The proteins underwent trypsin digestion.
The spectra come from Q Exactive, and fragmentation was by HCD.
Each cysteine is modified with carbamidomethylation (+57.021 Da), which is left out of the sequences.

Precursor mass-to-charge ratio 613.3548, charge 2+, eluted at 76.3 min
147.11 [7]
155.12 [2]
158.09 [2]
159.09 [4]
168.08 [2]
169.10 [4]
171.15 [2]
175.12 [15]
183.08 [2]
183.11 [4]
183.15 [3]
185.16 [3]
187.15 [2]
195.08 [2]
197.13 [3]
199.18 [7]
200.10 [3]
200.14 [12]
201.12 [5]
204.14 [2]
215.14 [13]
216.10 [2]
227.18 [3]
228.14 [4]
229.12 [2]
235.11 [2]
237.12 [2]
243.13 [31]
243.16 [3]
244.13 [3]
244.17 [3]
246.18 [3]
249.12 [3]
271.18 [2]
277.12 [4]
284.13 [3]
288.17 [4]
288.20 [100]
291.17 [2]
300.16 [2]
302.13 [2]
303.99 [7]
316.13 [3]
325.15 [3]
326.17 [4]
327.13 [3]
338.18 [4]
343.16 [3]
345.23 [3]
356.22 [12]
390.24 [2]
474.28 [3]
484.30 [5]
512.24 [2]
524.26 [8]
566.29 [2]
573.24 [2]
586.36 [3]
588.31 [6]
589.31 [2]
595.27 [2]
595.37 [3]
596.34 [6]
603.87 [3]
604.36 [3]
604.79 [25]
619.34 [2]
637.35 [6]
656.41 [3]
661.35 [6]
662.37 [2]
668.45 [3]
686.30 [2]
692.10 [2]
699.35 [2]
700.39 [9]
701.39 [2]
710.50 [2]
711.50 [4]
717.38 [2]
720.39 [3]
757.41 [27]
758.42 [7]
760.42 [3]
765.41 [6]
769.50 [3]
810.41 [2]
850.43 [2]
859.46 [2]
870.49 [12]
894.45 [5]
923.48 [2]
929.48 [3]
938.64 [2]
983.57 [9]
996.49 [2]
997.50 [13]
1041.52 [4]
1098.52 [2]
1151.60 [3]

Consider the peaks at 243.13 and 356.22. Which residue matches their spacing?
The separation is 113.09, consistent with leucine or isoleucine (L/I) at residue mass 113.08.

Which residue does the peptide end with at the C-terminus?
Lysine, symbol K.

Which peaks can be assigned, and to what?
y1 +K at 147.11 | y2 +V at 246.18 | y6 at 700.39 | y7 +G at 757.41 | y8 +L at 870.49 | y9 +L at 983.57 | b2 +LE at 243.13 | b3 +L at 356.22 | a2 at 215.14 | parent-H2O^2 at 604.36 | GPE internal at 284.13 | PEV internal at 326.17

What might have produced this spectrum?
LELLGPEVEVK [99%]

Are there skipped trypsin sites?
Missed sites: 0.

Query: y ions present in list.
y1, y2, y6, y7, y8 and y9.

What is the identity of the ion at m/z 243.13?
The peak at m/z 243.13 is b2: the first 2 residues (LE), charge 1+.